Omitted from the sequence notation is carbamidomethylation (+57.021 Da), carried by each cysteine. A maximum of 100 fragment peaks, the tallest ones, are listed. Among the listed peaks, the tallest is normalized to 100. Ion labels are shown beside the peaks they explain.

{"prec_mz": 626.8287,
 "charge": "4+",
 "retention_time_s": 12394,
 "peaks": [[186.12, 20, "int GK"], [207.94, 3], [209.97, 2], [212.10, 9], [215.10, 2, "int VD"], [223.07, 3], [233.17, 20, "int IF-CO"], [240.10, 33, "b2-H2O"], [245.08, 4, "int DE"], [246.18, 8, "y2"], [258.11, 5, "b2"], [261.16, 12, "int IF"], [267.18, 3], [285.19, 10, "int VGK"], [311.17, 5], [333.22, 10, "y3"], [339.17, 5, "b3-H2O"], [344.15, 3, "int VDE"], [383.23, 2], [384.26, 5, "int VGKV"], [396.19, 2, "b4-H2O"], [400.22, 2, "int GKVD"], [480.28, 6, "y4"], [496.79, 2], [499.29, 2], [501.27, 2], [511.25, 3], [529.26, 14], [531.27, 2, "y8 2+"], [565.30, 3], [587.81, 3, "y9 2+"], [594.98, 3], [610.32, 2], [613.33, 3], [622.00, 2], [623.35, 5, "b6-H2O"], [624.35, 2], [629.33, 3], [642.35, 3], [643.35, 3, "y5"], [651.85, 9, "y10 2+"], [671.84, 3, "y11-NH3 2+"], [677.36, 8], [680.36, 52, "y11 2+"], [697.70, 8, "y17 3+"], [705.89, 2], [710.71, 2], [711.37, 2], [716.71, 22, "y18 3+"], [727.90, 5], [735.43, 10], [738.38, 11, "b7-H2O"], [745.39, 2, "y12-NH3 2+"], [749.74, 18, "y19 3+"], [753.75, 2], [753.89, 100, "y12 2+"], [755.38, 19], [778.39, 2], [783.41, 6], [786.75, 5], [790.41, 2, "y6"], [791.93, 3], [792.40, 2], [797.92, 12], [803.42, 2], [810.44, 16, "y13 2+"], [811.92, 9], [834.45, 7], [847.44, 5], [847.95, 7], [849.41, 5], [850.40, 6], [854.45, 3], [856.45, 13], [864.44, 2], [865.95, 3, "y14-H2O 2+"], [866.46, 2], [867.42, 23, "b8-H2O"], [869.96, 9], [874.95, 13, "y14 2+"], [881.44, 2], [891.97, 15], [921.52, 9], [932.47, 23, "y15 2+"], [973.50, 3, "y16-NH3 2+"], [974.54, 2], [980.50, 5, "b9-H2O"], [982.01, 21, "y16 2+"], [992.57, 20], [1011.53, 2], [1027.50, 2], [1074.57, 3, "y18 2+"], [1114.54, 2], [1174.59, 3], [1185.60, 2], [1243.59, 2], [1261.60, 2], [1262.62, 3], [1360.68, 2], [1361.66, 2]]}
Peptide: EQVGKVDEIFGQLRDFYFSVK
Estimated confidence: 0.99
Chemical formula: C116H174N28O34 | Monoisotopic mass: 2503.2747 Da | Precursor error: +4.4 ppm | Intensity explained: 63% | Cleavages seen: 17 of 20 | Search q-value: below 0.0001 | Protein match: H/ACA ribonucleoprotein complex subunit 1 (Gar1, Q9CY66) | Residues: 119-139 | Precursor neutral mass: 2503.286 Da | Order taken from the database: E1-Q2, R14-D15, V20-K21

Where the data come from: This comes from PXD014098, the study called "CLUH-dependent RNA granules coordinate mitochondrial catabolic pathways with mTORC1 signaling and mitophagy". The sample originates from Mus musculus. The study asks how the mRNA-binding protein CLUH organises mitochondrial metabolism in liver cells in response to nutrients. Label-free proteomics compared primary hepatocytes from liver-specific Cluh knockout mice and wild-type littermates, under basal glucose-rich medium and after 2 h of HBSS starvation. Conditions of this sample: material: primary hepatocytes; genotype: liver-specific Cluh knockout. Digestion enzyme: trypsin. Instrument: Q Exactive (fragmentation by HCD).